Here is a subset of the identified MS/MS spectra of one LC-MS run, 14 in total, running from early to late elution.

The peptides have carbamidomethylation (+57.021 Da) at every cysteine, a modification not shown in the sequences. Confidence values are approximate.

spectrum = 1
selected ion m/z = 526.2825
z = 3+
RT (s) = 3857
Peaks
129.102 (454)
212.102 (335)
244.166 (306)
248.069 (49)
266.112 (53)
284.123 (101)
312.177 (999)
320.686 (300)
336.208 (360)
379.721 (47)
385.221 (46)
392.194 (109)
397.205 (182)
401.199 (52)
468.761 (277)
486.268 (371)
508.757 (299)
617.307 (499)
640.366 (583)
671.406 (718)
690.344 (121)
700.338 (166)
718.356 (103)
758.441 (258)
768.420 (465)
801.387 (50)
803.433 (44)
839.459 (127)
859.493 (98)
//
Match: RIDTMTTSPADLKK
Confidence: 90%
Ion assignments: 671.406 (y6); 617.307 (b5); 129.102 (y1-H2O); 486.268 (b4); 336.208 (y6 2+); 758.441 (y7); 397.205 (internal PADL); 700.338 (b6-H2O); 718.356 (b6); 284.123 (internal PAD); 859.493 (y8); 401.199 (b7-H2O 2+); 801.387 (b7-H2O); 379.721 (y7 2+); 385.221 (b3)

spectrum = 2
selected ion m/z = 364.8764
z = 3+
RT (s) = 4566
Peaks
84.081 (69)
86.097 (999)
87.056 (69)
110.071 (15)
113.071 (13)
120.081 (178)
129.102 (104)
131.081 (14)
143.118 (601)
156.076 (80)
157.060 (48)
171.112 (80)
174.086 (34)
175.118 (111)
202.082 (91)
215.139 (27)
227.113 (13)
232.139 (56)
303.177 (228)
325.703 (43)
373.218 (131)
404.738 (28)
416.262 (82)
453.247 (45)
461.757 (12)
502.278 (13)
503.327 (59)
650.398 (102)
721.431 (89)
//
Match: GLNSAFTVRK
Confidence: 99%
Ion assignments: 86.097 (L/I immonium); 143.118 (a2); 120.081 (F immonium); 129.102 (y1-H2O); 650.398 (y5); 202.082 (internal NS); 721.431 (y6); 171.112 (b2); 87.056 (N immonium); 84.081 (K-NH3 immonium); 503.327 (y4); 453.247 (y8-NH3 2+); 325.703 (y5 2+); 174.086 (internal NS-CO); 404.738 (y7 2+); 461.757 (y8 2+)

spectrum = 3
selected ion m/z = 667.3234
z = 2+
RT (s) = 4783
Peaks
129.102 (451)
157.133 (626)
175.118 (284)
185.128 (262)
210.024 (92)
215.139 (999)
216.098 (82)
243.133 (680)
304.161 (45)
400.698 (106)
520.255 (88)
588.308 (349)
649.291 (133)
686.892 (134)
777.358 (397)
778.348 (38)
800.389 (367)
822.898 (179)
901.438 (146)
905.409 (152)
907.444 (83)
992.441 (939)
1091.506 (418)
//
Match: EIVSQQEMVDR
Confidence: 99%
Ion assignments: 215.139 (a2); 992.441 (y8); 243.133 (b2); 1091.506 (y9); 777.358 (y6); 175.118 (y1); 905.409 (y7); 649.291 (y5); 520.255 (y4); 216.098 (internal SQ)

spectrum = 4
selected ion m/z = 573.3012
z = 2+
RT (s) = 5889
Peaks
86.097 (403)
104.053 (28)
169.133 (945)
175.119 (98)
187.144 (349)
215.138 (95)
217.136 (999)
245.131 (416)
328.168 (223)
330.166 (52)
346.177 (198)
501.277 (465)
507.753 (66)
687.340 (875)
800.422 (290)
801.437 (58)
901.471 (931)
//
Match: LMTLDAPTQR
Confidence: 99%
Ion assignments: 217.136 (a2); 901.471 (y8); 687.340 (y6); 501.277 (y4); 245.131 (b2); 86.097 (L/I immonium); 187.144 (internal TL-CO); 800.422 (y7); 328.168 (b3-H2O); 346.177 (b3); 175.119 (y1); 215.138 (internal TL); 507.753 (y9-H2O 2+); 330.166 (internal TLD); 104.053 (M immonium)

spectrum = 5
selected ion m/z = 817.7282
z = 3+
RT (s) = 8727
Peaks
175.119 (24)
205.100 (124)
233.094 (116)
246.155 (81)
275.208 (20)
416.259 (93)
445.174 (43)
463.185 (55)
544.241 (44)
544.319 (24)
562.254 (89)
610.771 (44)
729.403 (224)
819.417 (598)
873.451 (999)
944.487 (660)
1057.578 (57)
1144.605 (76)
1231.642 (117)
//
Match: TMTEVTTAADQASSLAGSGQQGLAR
Confidence: 99%
Ion assignments: 873.451 (y9); 944.487 (y10); 729.403 (y7); 205.100 (a2); 1231.642 (y13); 233.094 (b2); 416.259 (y4); 562.254 (b5); 246.155 (y2); 1144.605 (y12); 1057.578 (y11); 463.185 (b4); 544.241 (b5-H2O); 445.174 (b4-H2O); 544.319 (y5); 175.119 (y1)

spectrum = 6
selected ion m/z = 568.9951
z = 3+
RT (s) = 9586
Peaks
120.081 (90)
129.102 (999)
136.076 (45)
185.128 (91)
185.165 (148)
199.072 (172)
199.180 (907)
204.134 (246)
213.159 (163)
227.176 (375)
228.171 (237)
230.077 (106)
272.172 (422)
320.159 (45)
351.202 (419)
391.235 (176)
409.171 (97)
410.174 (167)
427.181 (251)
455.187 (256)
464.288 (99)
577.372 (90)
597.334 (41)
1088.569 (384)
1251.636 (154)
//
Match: LLVKYPDNGQLIFGK
Confidence: 99%
Ion assignments: 129.102 (y1-H2O); 199.180 (a2); 351.202 (y3); 1088.569 (y10); 227.176 (b2); 204.134 (y2); 228.171 (internal VK); 391.235 (internal VKY); 213.159 (internal LV); 1251.636 (y11); 185.165 (internal LV-CO); 230.077 (internal DN); 464.288 (y4); 577.372 (y5); 120.081 (F immonium); 136.076 (Y immonium)

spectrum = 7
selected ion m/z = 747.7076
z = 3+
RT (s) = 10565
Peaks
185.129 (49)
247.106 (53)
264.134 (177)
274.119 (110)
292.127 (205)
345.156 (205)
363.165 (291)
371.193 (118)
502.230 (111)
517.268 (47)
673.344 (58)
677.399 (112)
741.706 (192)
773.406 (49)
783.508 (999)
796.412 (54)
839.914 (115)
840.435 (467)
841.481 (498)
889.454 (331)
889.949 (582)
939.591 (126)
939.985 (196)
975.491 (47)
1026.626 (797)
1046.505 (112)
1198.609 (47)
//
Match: QYAVGMVFFNQDPVKAEAAR
Confidence: 90%
Ion assignments: 841.481 (y8); 363.165 (b3); 292.127 (b2); 345.156 (b3-H2O); 939.985 (y17 2+); 741.706 (precursor-H2O 3+); 264.134 (a2); 502.230 (b5-NH3); 274.119 (b2-H2O); 673.344 (y12 2+); 796.412 (y14 2+); 1198.609 (y11); 517.268 (y5); 975.491 (y18 2+)
Likely also present: LAADVSGVPTIILAR (2+, m/z 748.45): 185.129 (b2); 371.193 (b4); 783.508 (y7); 939.591 (y9); 1026.626 (y10)

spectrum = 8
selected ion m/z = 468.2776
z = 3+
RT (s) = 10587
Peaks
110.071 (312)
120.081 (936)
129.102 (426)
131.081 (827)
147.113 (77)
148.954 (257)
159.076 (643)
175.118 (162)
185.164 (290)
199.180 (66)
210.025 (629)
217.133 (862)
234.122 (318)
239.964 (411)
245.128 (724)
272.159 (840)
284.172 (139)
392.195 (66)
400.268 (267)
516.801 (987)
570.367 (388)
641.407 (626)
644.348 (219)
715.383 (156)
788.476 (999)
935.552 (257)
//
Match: SALVPFFAGIPKR
Confidence: 99%
Ion assignments: 788.476 (y7); 516.801 (y9 2+); 120.081 (F immonium); 217.133 (internal PF-CO); 272.159 (b3); 131.081 (a2); 245.128 (internal PF); 159.076 (b2); 641.407 (y6); 570.367 (y5); 400.268 (y3); 935.552 (y8); 175.118 (y1); 392.195 (internal PFF)

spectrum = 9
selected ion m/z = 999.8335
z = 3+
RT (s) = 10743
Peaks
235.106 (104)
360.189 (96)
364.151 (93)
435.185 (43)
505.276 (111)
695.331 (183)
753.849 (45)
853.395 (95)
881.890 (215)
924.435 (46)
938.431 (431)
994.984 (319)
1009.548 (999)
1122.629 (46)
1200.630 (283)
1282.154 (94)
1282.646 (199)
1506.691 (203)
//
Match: YAEAYGANGHRVESAEGLLPLLEHCIK
Confidence: 90%
Ion assignments: 1009.548 (y8); 938.431 (b18 2+); 994.984 (b19 2+); 1200.630 (y22 2+); 881.890 (b17 2+); 1282.646 (y23 2+ isotope); 505.276 (y8 2+); 235.106 (b2); 853.395 (b16 2+); 1282.154 (y23 2+); 364.151 (b3); 1122.629 (y9); 435.185 (b4)

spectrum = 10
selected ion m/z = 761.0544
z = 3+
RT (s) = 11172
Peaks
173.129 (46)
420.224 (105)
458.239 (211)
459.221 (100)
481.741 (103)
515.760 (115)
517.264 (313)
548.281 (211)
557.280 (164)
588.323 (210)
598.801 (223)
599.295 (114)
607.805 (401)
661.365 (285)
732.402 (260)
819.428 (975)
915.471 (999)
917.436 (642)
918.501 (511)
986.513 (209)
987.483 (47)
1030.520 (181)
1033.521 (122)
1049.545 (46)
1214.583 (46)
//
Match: RVQTSTDEITTMVSALQSGTR
Confidence: 90%
Ion assignments: 819.428 (y8); 917.436 (b8); 918.501 (y9); 607.805 (b11-H2O 2+); 661.365 (y6); 732.402 (y7); 548.281 (y5); 1030.520 (b9); 557.280 (b10-H2O 2+); 515.760 (b9 2+); 420.224 (y4); 459.221 (b8 2+); 1049.545 (y10)

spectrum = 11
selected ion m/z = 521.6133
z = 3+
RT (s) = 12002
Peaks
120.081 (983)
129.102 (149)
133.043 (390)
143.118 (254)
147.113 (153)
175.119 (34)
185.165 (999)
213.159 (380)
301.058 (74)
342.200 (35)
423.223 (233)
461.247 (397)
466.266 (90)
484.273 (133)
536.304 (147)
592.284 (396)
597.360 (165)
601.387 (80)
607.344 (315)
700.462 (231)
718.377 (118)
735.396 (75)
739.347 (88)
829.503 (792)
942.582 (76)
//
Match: TPLTALACQALFEK
Confidence: 99%
Ion assignments: 120.081 (F immonium); 133.043 (C(cam) immonium); 607.344 (y5); 423.223 (y3); 597.360 (b6); 147.113 (y1); 129.102 (y1-H2O); 536.304 (y4); 484.273 (b5); 718.377 (y6-NH3); 466.266 (b5-H2O); 735.396 (y6)

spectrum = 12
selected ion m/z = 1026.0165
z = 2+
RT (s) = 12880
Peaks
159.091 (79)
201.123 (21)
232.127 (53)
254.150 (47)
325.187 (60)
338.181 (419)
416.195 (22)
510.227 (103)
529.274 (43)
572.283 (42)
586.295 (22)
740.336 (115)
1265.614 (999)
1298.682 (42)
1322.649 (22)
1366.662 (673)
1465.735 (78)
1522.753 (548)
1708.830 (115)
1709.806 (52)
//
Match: IASAWGVTPSELVMVGDYR
Confidence: 90%
Ion assignments: 1265.614 (y11); 1366.662 (y12); 1522.753 (y14); 338.181 (y2); 740.336 (y6); 1708.830 (y15); 510.227 (y4); 159.091 (W immonium); 1465.735 (y13); 325.187 (b4-H2O); 254.150 (b3-H2O); 529.274 (b5); 586.295 (b6); 201.123 (internal VT)

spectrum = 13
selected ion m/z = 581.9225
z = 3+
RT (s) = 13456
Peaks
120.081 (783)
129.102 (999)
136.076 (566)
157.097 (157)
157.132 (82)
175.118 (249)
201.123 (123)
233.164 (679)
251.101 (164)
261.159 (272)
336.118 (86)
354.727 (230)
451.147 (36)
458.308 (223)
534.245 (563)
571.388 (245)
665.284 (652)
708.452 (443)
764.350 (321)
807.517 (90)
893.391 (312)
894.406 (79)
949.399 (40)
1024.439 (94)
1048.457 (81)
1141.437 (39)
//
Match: GVDYGDLMEVMNNMR
Confidence: 99%
Ion assignments: 129.102 (a2); 665.284 (y5); 136.076 (Y immonium); 534.245 (y4); 764.350 (y6); 893.391 (y7); 175.118 (y1); 157.097 (b2); 1024.439 (y8); 336.118 (internal DYG); 451.147 (internal DYGD)

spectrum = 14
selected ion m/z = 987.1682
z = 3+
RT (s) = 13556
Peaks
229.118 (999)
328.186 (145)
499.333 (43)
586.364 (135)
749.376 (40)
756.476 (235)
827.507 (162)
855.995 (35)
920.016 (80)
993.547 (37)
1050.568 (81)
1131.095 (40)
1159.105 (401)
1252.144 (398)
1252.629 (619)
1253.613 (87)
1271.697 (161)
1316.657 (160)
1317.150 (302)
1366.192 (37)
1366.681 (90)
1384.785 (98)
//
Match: VEVEGEGCNFQLNVISDELAGLSPVKR
Confidence: 99%
Ion assignments: 229.118 (b2); 1159.105 (y21 2+); 1252.144 (y23 2+); 1317.150 (y24 2+ isotope); 756.476 (y7); 827.507 (y8); 1271.697 (y12); 1316.657 (y24 2+); 328.186 (b3); 586.364 (y5); 1384.785 (y13); 1050.568 (y19 2+); 920.016 (y17 2+); 499.333 (y4); 993.547 (y18 2+); 1366.192 (y25 2+); 855.995 (y16 2+)

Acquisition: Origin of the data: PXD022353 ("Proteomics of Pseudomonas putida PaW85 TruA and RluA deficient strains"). The sample is from Pseudomonas putida KT2440. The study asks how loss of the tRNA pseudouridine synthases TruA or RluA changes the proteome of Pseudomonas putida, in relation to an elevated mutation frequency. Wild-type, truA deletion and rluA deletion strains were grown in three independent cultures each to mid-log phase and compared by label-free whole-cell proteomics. Conditions of this sample: strain: PaW85 (KT2440 isogenic); material: whole cells; genotype: rluA deletion; medium: M9 glucose + casamino acids; time: mid-log phase. Enzyme: trypsin. Tandem mass spectra were obtained on LTQ Orbitrap XL.